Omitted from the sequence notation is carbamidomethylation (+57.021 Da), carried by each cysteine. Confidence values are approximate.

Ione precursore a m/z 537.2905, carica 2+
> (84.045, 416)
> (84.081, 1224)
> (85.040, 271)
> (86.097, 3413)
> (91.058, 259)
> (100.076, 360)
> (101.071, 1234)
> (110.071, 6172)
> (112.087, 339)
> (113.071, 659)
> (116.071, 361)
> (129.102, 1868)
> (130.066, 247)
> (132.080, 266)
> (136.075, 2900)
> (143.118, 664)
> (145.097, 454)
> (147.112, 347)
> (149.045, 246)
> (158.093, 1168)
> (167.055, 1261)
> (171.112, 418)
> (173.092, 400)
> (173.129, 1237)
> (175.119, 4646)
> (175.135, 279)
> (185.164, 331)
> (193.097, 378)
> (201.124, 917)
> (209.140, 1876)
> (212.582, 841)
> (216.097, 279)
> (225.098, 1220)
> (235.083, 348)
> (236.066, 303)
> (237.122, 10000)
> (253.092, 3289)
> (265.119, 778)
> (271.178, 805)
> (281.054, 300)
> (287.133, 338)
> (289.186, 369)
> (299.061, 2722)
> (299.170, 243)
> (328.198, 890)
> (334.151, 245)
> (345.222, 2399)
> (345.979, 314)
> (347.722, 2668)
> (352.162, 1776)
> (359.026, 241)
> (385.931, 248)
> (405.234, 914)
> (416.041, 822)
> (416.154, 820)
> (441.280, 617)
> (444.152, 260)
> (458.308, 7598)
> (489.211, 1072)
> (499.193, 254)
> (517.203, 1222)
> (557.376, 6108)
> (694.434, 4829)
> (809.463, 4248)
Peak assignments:
175.12,y1 +R
345.22,y3 +GL
458.31,y4 +L
557.38,y5 +V
694.43,y6 +H
347.72,y6++
809.46,y7 +D
405.23,y7++
265.12,b2 +TY
517.20,b4 +DH
158.09,y1-NH3
271.18,y2-NH3
328.20,y3-NH3
441.28,y4-NH3
499.19,b4-H2O
237.12,a2
489.21,a4
143.12,internal LG-CO
171.11,internal LG
225.10,internal DH-CO
253.09,internal DH
352.16,internal DHV
416.15,internal YDH
86.10,immonium L/I
110.07,immonium H
112.09,immonium R-NH3
136.08,immonium Y
Match: TYDHVLGLR, 99%
Modified residues: none
Elemental formula: C48H76N14O14
Theoretical neutral mass: 1072.5665 Da
Bonds covered: 6 of 8
Neutral mass: 1072.566 Da

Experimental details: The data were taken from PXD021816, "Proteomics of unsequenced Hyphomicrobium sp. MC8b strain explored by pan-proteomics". This one is from Hyphomicrobium sp. MC8b. Sample conditions: strain: MC8b; material: cells; medium: mineral minimal medium; time: exponential phase; genome: PRJEB40967. Proteins were proteolysed with trypsin. Instrument for these spectra: Q Exactive HF.